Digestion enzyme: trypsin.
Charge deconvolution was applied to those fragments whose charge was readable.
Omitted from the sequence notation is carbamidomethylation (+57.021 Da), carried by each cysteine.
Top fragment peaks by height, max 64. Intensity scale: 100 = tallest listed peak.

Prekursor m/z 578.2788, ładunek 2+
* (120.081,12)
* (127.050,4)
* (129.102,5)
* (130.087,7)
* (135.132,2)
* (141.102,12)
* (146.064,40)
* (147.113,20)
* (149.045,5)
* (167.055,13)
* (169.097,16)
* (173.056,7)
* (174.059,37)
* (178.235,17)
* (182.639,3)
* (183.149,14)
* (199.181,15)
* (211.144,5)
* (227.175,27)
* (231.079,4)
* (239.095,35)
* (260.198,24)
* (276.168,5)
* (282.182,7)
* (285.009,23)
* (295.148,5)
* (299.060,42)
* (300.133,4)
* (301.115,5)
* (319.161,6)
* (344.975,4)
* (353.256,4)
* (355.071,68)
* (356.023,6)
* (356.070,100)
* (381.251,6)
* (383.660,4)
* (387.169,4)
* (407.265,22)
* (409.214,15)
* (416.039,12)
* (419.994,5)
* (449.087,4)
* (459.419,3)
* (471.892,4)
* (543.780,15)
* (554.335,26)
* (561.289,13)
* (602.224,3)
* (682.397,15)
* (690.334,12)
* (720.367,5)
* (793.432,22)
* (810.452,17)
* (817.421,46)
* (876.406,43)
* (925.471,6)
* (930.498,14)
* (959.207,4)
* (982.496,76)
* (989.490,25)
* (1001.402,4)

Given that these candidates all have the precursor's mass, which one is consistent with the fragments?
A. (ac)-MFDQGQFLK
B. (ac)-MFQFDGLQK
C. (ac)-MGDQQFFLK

C, i.e. (ac)-MGDQQFFLK. Compare the matched b and y ions: 5 for A, 3 for B and 11 for C.

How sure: 0.99
Peak assignments: 120.081 immonium F, 129.102 y(1)-H2O, 130.087 y(1)-NH3, 146.064 a(1), 147.113 y(1), 174.059 b(1), 231.079 b(2), 260.198 y(2), 301.115 int. GDQ, 407.265 y(3), 554.335 y(4), 602.224 b(5), 682.397 y(5), 793.432 y(6)-NH3, 810.452 y(6), 925.471 y(7), 982.496 y(8)